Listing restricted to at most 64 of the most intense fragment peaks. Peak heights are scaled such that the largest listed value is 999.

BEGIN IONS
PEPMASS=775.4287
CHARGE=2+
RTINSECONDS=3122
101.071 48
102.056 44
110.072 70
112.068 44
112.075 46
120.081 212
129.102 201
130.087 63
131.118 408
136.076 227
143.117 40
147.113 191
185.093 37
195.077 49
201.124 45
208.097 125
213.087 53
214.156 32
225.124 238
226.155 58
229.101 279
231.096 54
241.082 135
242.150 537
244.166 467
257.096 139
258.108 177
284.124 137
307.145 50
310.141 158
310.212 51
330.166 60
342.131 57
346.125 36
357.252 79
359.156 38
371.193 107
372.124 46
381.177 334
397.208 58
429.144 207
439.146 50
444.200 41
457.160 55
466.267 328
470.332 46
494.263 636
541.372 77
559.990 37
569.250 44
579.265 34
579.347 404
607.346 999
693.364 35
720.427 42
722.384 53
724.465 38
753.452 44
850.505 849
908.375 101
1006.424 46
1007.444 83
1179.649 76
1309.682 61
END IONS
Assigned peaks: 147.113 = y1; 244.166 = y2; 357.252 = y3; 470.332 = y4; 541.372 = y5; 753.452 = y7; 850.505 = y8; 242.150 = b2; 371.193 = b3; 129.102 = y1-H2O; 130.087 = y1-NH3; 226.155 = y2-H2O; 225.124 = b2-NH3; 214.156 = a2; 284.124 = PDA internal; 310.141 = PPD internal; 330.166 = TDL internal; 346.125 = ETD internal; 359.156 = QET internal; 381.177 = PPDA internal; 397.208 = PDAL internal; 494.263 = PPDAL internal; 607.346 = PPDALL internal; 101.071 = immonium Q; 102.056 = immonium E
Matches:
1. IQETDLPPDALLPK (confidence 99%)
Error: +1.9 ppm; Matched intensity: 58%; Backbone bonds with an ion: 9 of 13; Protein match: HTH cro/C1-type domain-containing protein (TPE_0978, S6A8A2); Measured neutral mass: 1548.843 Da

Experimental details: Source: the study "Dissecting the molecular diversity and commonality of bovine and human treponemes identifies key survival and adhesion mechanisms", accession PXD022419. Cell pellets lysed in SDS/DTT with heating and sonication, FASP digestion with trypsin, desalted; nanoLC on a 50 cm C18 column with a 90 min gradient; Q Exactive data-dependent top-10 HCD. Sample conditions: organism: Treponema pedis; material: cell pellet. The protease used was trypsin. Mass spectrometer: Q Exactive.